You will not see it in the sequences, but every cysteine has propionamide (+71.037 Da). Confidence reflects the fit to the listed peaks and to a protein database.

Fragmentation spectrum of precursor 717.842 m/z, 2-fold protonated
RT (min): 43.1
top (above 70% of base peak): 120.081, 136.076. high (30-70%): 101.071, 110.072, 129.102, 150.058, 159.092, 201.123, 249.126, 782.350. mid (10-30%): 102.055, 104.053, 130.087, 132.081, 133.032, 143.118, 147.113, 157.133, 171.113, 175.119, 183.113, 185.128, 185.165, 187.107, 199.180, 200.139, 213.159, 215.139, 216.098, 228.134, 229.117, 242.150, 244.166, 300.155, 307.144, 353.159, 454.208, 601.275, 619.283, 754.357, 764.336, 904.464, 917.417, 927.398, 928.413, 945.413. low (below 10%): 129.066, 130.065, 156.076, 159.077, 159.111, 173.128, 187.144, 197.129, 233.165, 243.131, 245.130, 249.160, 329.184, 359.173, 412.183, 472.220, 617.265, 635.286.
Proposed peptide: YPSWTFYIQVM [high]
Mods: none; Elemental formula: C71H95N13O17S; Calculated monoisotopic mass: 1433.6690 Da; Share of listed intensity explained: 47%; Backbone bonds with an ion: 5 of 10; Source protein: Catalase (CAT, P04040); Residues: 274-284; Organism: Homo sapiens; Measured neutral mass: 1433.669 Da; Specificity: one end was not made by the enzyme
What each peak is: immonium F (120.081), immonium Y (136.076), y1 (150.058), immonium Q (101.071), y2 (249.126), b6 (782.350), immonium W (159.092), b7 (945.413), immonium M (104.053), b6-H2O (764.336), b7-H2O (927.398), a7 (917.417), a6 (754.357), PSWTF internal (619.283), PSWT internal (472.220), b5 (635.286), TFY internal (412.183), y3-H2O (359.173), b5-H2O (617.265)

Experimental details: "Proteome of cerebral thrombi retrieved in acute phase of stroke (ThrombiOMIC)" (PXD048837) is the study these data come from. Organism(s): Homo sapiens. The sample: material: cerebral thrombus; clinical group: acute ischemic stroke with large vessel occlusion; treatment: mechanical thrombectomy; extract: gel portion 130-40 kDa, in-gel tryptic digest. Proteolytic enzyme: trypsin. Which instrument and fragmentation? Q Exactive and HCD.